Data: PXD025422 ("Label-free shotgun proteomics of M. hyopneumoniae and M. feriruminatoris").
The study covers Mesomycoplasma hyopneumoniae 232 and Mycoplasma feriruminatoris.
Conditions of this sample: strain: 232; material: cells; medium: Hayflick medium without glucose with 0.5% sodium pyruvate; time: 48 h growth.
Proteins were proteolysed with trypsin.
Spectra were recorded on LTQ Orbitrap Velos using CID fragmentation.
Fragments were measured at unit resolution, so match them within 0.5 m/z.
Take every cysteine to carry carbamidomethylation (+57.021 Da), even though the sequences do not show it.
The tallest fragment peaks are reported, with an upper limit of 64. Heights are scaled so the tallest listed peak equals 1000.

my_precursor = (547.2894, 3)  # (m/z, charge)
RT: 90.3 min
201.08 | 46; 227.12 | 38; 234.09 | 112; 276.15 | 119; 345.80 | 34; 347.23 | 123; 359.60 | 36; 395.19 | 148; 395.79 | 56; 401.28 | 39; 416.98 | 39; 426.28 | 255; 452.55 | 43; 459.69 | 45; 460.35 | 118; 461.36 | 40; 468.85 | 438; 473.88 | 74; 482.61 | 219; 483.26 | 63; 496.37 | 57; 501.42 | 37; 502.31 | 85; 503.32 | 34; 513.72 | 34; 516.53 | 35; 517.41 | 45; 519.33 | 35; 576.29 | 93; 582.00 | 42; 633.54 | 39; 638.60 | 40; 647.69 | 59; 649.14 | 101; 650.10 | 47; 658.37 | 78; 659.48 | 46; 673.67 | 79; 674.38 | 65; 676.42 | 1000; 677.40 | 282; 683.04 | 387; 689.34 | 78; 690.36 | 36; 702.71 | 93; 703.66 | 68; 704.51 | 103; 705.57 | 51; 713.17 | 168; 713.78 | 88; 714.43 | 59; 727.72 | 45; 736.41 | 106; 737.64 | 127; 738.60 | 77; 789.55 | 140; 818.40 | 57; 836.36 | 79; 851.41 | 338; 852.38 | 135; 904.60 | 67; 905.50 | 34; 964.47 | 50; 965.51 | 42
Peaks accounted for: 676.42: y6; 683.04: y12(2+); 851.41: b7; 677.40: y6+i; 426.28: b7(2+); 482.61: b8(2+); 395.19: y7(2+); 789.55: y7; 852.38: b7+i; 347.23: y3; 276.15: b2; 460.35: y4; 234.09: y2; 736.41: b6; 502.31: b4; 658.37: y6-18; 904.60: y8; 496.37: y9(2+); 964.47: b8; 461.36: y4+i; 905.50: y8+i; 503.32: b4+i
ID: FKPEFSDIESLISK (0.99)
Mods: none
Calculated mass: 1638.8505 Da
Mass error: -2.5 ppm
Intensity explained: 57%
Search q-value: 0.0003
Taxon: Mesomycoplasma hyopneumoniae
Order not shown by the fragments: F1-K2, P3-E4, E9-S10, S13-K14